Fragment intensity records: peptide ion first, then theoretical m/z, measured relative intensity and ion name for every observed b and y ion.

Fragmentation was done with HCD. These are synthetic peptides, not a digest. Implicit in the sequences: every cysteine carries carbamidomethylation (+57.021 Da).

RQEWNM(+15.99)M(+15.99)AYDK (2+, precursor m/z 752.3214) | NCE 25
[147.113,1.00] (y1+)
[262.140,0.95] (y2+)
[285.167,0.18] (b2+)
[414.210,0.63] (b3+)
[425.203,0.59] (y3+)
[431.187,0.21] (b6++)
[496.240,0.23] (y4+)
[504.705,0.23] (b7++)
[540.224,0.41] (b8++)
[600.289,0.20] (b4+)
[643.276,0.08] (y5+)
[679.269,0.09] (b10++)
[714.332,0.21] (b5+)
[861.367,0.20] (b6+)
[1008.403,0.23] (b7+)
[1079.440,0.49] (b8+)
[1090.433,0.20] (y8+)
[1242.503,0.52] (b9+)
[1347.534,0.06] (y10+)
[1357.530,0.81] (b10+)

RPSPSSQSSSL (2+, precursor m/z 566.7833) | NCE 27
[132.102,0.30] (y1+)
[219.134,0.99] (y2+)
[254.161,0.21] (b2+)
[306.166,0.20] (y3+)
[341.193,0.20] (b3+)
[370.688,0.22] (b7++)
[393.198,0.12] (y4+)
[414.204,0.37] (b8++)
[457.720,0.11] (b9++)
[501.236,0.20] (b10++)
[525.278,0.13] (b5+)
[612.310,0.15] (b6+)
[740.369,0.85] (b7+)
[792.373,0.07] (y8+)
[827.401,0.61] (b8+)
[879.405,0.09] (y9+)
[914.433,1.00] (b9+)
[1001.465,0.47] (b10+)

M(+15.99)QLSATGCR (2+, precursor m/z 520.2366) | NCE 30
[175.119,0.04] (y1+)
[276.101,0.41] (b2+)
[326.148,0.01] (y6++)
[335.150,0.01] (y2+)
[382.690,0.01] (y7++)
[389.185,0.32] (b3+)
[392.171,0.12] (y3+)
[446.719,0.01] (y8++)
[476.217,0.04] (b4+)
[493.219,0.20] (y4+)
[564.256,0.25] (y5+)
[651.288,1.00] (y6+)
[764.372,0.69] (y7+)
[892.431,0.08] (y8+)

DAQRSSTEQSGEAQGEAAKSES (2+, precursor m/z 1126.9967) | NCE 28
[450.219,0.41] (y4+)
[471.231,0.16] (b4+)
[521.257,0.22] (y5+)
[592.294,0.22] (y6+)
[738.321,0.16] (b14++)
[778.358,0.18] (y8+)
[831.354,0.11] (b16++)
[875.385,0.23] (b8+)
[906.416,0.14] (y9+)
[977.453,0.15] (y10+)
[1003.444,0.24] (b9+)
[1009.954,0.40] (b20++)
[1069.483,0.71] (y21++)
[1074.475,1.00] (b21++)
[1090.476,0.15] (b10+)
[1276.540,0.21] (b12+)
[1347.577,0.12] (b13+)

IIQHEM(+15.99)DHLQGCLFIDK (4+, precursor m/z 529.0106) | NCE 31
[147.113,1.00] (y1+)
[227.175,0.17] (b2+)
[261.650,0.05] (y4++)
[262.140,0.61] (y2+)
[355.234,0.06] (b3+)
[375.224,0.45] (y3+)
[421.205,0.07] (b10+++)
[426.718,0.04] (y7++)
[440.212,0.05] (b11+++)
[510.732,0.17] (b8++)
[522.292,0.52] (y4+)
[567.274,0.07] (b9++)
[586.936,0.25] (y14+++)
[621.336,0.52] (b5+)
[629.622,0.08] (y15+++)
[631.303,0.18] (b10++)
[635.376,0.16] (y5+)
[659.814,0.28] (b11++)
[667.317,0.42] (y16+++)
[673.332,0.07] (y11++)
[739.829,0.38] (b12++)
[796.371,0.15] (b13++)
[811.371,0.12] (y13++)
[852.428,0.19] (y7+)
[879.901,0.34] (y14++)
[980.487,0.12] (y8+)
[1093.571,0.05] (y9+)
[1133.541,0.06] (b9+)

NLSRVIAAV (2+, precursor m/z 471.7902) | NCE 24
[118.086,0.39] (y1+)
[189.123,0.52] (y2+)
[228.134,0.20] (b2+)
[260.160,0.15] (y3+)
[285.672,0.03] (b5++)
[315.166,0.01] (b3+)
[342.214,0.09] (b6++)
[373.245,0.02] (y4+)
[377.732,0.32] (b7++)
[413.251,0.17] (b8++)
[414.769,0.01] (y8++)
[471.267,0.06] (b4+)
[472.313,0.05] (y5+)
[570.336,0.13] (b5+)
[628.414,0.04] (y6+)
[683.420,0.47] (b6+)
[715.446,0.86] (y7+)
[754.457,1.00] (b7+)
[825.494,0.89] (b8+)
[828.530,0.04] (y8+)

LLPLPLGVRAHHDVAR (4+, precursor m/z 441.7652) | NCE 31
[175.119,0.08] (y1+)
[227.175,0.10] (b2+)
[299.159,0.07] (y5++)
[345.224,0.09] (y3+)
[443.250,0.56] (y12+++)
[460.251,0.05] (y4+)
[480.944,0.04] (y13+++)
[530.792,0.01] (y9++)
[559.302,0.24] (y10++)
[597.310,0.03] (y5+)
[615.844,0.21] (y11++)
[664.371,1.00] (y12++)
[720.913,0.06] (y13++)

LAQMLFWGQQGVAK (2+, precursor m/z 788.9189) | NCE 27
[147.113,0.20] (y1+)
[185.128,0.13] (b2+)
[313.187,0.49] (b3+)
[374.240,0.21] (y4+)
[444.228,0.25] (b4+)
[557.312,0.14] (b5+)
[687.378,0.67] (y7+)
[873.458,0.66] (y8+)
[890.459,0.15] (b7+)
[1020.526,1.00] (y9+)
[1133.610,0.53] (y10+)
[1203.598,0.14] (b10+)
[1264.651,0.23] (y11+)

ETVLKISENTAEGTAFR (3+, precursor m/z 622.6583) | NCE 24
[175.119,0.08] (y1+)
[231.098,0.09] (b2+)
[322.187,0.06] (y2+)
[330.166,0.06] (b3+)
[376.190,0.05] (y7++)
[393.224,0.10] (y3+)
[443.250,0.04] (b4+)
[494.272,0.12] (y4+)
[507.777,0.05] (b9++)
[551.294,0.91] (y5+)
[558.301,0.21] (b10++)
[593.819,0.05] (b11++)
[658.341,0.05] (b12++)
[680.336,1.00] (y6+)
[684.429,0.04] (b6+)
[712.362,0.14] (y13++)
[751.373,0.48] (y7+)
[768.904,0.12] (y14++)
[818.439,0.22] (y15++)
[852.421,0.08] (y8+)
[1014.547,0.07] (b9+)
[1115.594,0.10] (b10+)

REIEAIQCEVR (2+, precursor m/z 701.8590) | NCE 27
[175.119,0.90] (y1+)
[274.187,0.79] (y2+)
[528.278,0.24] (b4+)
[712.399,0.34] (b6+)
[840.457,0.28] (b7+)
[875.440,0.74] (y7+)
[1129.531,1.00] (b9+)
[1228.599,0.85] (b10+)
[1246.610,0.57] (y10+)

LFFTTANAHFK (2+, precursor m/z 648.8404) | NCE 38
[147.113,0.19] (y1+)
[261.160,1.00] (b2+)
[294.181,0.43] (y2+)
[408.228,0.05] (b3+)
[431.240,0.85] (y3+)
[445.230,0.03] (y8++)
[502.277,0.27] (y4+)
[616.320,0.29] (y5+)
[687.357,0.46] (y6+)
[788.405,0.65] (y7+)
[889.453,0.72] (y8+)
[1036.521,0.64] (y9+)
[1183.589,0.04] (y10+)

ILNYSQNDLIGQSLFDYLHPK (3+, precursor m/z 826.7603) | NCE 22
[147.113,0.01] (y1+)
[227.175,0.44] (b2+)
[244.166,0.18] (y2+)
[329.190,0.01] (y5++)
[341.218,0.29] (b3+)
[381.224,0.08] (y3+)
[460.237,0.03] (y7++)
[494.309,0.02] (y4+)
[504.282,0.10] (b4+)
[516.779,0.02] (y8++)
[560.295,0.04] (y9++)
[591.314,0.04] (b5+)
[624.325,0.03] (y10++)
[652.835,0.12] (y11++)
[657.372,0.06] (y5+)
[709.377,0.04] (y12++)
[719.372,0.02] (b6+)
[765.919,0.03] (y13++)
[772.399,0.08] (y6+)
[823.433,0.04] (y14++)
[833.415,0.01] (b7+)
[880.454,0.12] (y15++)
[919.467,0.19] (y7+)
[944.484,0.18] (y16++)
[948.442,0.07] (b8+)
[988.000,0.70] (y17++)
[1032.551,0.06] (y8+)
[1061.526,0.12] (b9+)
[1069.531,0.37] (y18++)
[1118.058,0.14] (b19++)
[1119.583,0.10] (y9+)
[1126.553,1.00] (y19++)
[1174.610,0.07] (b10+)
[1183.095,0.08] (y20++)
[1231.632,0.01] (b11+)
[1247.642,0.02] (y10+)
[1304.663,0.13] (y11+)
[1359.690,0.01] (b12+)
[1417.747,0.02] (y12+)
[1446.722,0.01] (b13+)
[1530.832,0.01] (y13+)
[1645.858,0.01] (y14+)

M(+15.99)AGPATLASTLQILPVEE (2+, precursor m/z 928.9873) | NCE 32
[148.060,0.01] (y1+)
[219.080,0.03] (b2+)
[276.101,0.01] (b3+)
[277.103,0.20] (y2+)
[376.171,0.05] (y3+)
[444.191,0.03] (b5+)
[473.224,1.00] (y4+)
[545.239,0.03] (b6+)
[586.308,0.21] (y5+)
[658.323,0.05] (b7+)
[729.360,0.08] (b8+)
[816.392,0.03] (b9+)
[917.440,0.05] (b10+)
[1030.524,0.05] (b11+)
[1158.582,0.14] (b12+)
[1271.666,0.08] (b13+)
[1384.750,0.03] (b14+)